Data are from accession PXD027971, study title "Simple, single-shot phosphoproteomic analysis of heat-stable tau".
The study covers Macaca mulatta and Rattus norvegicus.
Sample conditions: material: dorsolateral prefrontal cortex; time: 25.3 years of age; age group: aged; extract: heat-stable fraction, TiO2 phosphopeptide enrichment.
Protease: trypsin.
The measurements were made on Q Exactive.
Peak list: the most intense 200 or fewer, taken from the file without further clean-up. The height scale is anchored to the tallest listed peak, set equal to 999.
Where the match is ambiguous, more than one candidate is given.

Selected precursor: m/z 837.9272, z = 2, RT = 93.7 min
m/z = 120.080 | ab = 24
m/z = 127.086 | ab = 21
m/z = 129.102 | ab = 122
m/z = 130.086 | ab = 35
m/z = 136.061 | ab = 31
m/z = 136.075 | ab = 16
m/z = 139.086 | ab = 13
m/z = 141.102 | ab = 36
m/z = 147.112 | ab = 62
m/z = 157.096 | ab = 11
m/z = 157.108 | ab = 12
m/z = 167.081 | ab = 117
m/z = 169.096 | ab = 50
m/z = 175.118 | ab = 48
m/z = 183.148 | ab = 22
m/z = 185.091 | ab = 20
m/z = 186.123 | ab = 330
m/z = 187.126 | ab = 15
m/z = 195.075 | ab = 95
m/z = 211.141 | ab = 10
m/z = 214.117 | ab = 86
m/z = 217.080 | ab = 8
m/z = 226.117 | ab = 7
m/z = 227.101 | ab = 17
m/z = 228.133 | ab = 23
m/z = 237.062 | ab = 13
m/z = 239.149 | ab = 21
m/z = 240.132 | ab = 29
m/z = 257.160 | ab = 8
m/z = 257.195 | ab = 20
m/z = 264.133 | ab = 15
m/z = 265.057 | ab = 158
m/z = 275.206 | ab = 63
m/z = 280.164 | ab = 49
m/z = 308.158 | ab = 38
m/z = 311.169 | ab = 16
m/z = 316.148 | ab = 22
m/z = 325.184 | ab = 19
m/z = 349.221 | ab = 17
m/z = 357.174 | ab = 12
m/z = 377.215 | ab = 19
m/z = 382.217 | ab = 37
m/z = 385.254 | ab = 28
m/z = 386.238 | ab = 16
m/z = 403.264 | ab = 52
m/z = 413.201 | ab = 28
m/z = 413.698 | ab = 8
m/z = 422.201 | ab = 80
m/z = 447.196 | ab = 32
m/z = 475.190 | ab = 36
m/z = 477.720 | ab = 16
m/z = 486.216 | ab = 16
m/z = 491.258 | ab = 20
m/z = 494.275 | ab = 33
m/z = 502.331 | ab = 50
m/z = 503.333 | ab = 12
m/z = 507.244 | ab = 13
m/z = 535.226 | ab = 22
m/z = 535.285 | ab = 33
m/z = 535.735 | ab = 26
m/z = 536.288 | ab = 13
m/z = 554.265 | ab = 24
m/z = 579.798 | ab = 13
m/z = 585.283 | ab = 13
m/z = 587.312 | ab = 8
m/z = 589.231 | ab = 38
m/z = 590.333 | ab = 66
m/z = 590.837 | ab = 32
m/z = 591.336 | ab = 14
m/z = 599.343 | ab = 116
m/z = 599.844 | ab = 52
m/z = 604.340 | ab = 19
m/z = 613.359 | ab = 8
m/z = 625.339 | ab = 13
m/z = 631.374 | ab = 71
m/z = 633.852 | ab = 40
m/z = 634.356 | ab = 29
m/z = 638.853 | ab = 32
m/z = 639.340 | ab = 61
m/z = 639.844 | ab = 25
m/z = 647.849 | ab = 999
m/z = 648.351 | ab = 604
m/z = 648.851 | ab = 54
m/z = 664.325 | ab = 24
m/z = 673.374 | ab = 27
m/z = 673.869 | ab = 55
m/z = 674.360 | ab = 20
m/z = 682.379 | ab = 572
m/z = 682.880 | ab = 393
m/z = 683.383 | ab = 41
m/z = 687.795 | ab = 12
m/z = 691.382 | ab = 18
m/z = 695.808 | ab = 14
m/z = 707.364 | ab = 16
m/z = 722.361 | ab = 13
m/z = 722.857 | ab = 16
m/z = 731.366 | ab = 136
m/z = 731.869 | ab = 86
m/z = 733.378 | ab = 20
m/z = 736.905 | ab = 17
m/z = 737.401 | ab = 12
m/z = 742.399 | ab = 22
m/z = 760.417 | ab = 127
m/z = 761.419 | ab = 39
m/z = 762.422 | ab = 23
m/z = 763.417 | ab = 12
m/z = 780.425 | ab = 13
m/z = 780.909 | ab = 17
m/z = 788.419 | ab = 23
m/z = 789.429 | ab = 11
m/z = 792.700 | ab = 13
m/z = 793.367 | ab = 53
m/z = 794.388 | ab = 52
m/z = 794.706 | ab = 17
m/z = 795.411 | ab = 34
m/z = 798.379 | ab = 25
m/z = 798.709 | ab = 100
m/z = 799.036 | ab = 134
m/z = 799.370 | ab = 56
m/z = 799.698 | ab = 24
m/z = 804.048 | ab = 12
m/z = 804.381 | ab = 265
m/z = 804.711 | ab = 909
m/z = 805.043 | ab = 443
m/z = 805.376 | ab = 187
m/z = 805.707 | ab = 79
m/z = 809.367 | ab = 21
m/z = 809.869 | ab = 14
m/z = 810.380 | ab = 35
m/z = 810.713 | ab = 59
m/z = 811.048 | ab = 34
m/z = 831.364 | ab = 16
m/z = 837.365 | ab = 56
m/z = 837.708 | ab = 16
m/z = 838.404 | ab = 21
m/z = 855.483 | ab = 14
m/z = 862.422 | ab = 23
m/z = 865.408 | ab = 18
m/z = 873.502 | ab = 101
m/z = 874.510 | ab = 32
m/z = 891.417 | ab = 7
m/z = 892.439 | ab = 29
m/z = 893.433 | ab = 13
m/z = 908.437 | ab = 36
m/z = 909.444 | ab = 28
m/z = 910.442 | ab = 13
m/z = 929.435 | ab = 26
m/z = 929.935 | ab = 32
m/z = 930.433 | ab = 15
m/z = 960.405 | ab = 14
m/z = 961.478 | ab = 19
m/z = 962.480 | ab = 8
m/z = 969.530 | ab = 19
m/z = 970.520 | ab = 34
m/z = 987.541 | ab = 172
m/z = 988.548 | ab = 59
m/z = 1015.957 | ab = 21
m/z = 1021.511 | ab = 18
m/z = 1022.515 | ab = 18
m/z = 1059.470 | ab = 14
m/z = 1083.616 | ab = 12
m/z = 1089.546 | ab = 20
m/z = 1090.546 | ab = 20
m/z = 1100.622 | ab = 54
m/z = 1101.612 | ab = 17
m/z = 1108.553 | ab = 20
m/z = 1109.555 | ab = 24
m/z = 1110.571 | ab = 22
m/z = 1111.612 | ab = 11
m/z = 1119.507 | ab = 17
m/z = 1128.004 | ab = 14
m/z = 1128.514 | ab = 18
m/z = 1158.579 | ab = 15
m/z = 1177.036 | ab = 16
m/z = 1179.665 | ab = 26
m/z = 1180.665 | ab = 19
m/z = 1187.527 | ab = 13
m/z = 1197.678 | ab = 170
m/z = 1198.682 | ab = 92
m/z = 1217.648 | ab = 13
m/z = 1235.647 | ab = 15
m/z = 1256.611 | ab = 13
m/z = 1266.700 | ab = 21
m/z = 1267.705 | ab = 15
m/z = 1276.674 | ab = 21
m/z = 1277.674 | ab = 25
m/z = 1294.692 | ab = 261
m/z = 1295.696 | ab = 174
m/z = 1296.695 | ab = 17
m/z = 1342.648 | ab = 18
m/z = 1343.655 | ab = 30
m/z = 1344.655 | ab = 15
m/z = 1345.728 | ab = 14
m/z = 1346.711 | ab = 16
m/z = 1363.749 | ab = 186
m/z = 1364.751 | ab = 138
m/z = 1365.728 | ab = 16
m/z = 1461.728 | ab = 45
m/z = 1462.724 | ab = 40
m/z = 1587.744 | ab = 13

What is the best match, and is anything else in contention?
NVPS[+79.9663]PLNLEEVQKK
Chance of being right: 99%

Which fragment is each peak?
129.10 -> y1-H2O | 130.09 -> y1-NH3 | 147.11 -> y1 | 186.12 -> a2 | 187.13 -> a2 isotope | 214.12 -> b2 | 257.20 -> y2-H2O | 275.21 -> y2 | 311.17 -> b3 | 325.18 -> internal PLN | 357.17 -> internal NLE | 385.25 -> y3-H2O | 386.24 -> y3-NH3 | 403.26 -> y3 | 475.19 -> internal PS[+79.9663]PL | 486.22 -> internal NLEE | 494.28 -> y8 2+ | 502.33 -> y4 | 503.33 -> y4 isotope | 589.23 -> internal PS[+79.9663]PLN | 599.34 -> y10 2+ | 599.84 -> y10 2+ isotope | 613.36 -> y5-H2O | 631.37 -> y5 | 633.85 -> y11-H3PO4 2+ | 634.36 -> y11-H3PO4 2+ isotope | 682.38 -> y12-H3PO4 2+ | 682.88 -> y12-H3PO4 2+ isotope | 683.38 -> y12-H3PO4 2+ 2nd isotope | 722.36 -> y12-H2O 2+ | 722.86 -> y12-NH3 2+ | 731.37 -> y12 2+ | 731.87 -> y12 2+ isotope | 742.40 -> y6-H2O | 760.42 -> y6 | 761.42 -> y6 isotope | 762.42 -> y6 2nd isotope | 855.48 -> y7-H2O | 873.50 -> y7 | 874.51 -> y7 isotope | 969.53 -> y8-H2O | 970.52 -> y8-NH3 | 987.54 -> y8 | 988.55 -> y8 isotope | 1100.62 -> y9 | 1179.67 -> y10-H2O | 1180.67 -> y10-H2O isotope | 1197.68 -> y10 | 1198.68 -> y10 isotope | 1266.70 -> y11-H3PO4 | 1267.71 -> y11-H3PO4 isotope | 1363.75 -> y12-H3PO4 | 1364.75 -> y12-H3PO4 isotope | 1461.73 -> y12 | 1462.72 -> y12 isotope

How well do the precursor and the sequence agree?
From the calculated m/z, 837.9268, an error of +0.5 ppm follows.

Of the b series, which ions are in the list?
b2 and b3.